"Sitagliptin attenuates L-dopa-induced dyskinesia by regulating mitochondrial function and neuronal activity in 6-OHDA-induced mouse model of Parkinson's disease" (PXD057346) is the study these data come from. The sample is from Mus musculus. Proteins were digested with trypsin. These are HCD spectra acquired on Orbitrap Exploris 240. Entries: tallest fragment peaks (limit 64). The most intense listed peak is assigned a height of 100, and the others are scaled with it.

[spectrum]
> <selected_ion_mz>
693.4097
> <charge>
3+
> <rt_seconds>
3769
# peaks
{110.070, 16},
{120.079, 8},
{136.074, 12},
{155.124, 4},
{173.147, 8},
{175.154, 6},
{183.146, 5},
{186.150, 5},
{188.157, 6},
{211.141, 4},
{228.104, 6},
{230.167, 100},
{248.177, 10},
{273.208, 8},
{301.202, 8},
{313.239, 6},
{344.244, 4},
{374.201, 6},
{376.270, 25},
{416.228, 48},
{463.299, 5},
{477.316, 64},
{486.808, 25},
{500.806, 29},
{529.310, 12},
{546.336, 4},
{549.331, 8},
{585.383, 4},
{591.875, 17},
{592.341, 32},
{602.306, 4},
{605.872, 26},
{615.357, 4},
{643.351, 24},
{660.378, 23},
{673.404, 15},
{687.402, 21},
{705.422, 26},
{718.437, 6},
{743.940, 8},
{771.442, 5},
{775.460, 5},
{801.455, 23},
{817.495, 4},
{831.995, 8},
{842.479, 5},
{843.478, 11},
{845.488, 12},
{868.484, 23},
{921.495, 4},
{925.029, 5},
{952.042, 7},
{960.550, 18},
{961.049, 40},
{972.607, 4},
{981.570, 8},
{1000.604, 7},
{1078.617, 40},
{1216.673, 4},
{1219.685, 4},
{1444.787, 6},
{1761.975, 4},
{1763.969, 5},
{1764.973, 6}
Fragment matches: 136.074 = Y immonium, 183.146 = int PL-CO, 211.141 = int PL, 230.167 = intact tag, 273.208 = a(1), 301.202 = b(1), 374.201 = int PLY, 376.270 = y(1), 416.228 = b(2), 477.316 = y(2), 500.806 = b(5)++, 529.310 = b(3), 549.331 = b(6)++, 585.383 = int LNK(+229.16), 592.341 = y(3), 602.306 = int PLYID, 605.872 = b(7)++, 615.357 = a(4), 643.351 = b(4), 687.402 = b(8)++, 705.422 = y(4), 718.437 = y(8)++, 743.940 = b(9)++, 775.460 = y(9)++, 801.455 = b(10)++, 831.995 = y(10)++, 868.484 = y(5), 972.607 = a(5), 981.570 = y(6), 1000.604 = b(5), 1078.617 = y(7)
Top candidate: (+229.16)-ADLNK(+229.16)PLYIDTK(+229.16) (prob. 0.99)
Modifications: a TMT 6/10/11-plex tag on the N-terminus, a TMT 6/10/11-plex tag on K5 and a TMT 6/10/11-plex tag on K12; Formula: C87[13C]12H163N18[15N]3O26; Precursor mass error: -15.3 ppm; Matched intensity: 66%; Backbone bonds with an ion: 11 of 11; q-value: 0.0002; Organism: Mus musculus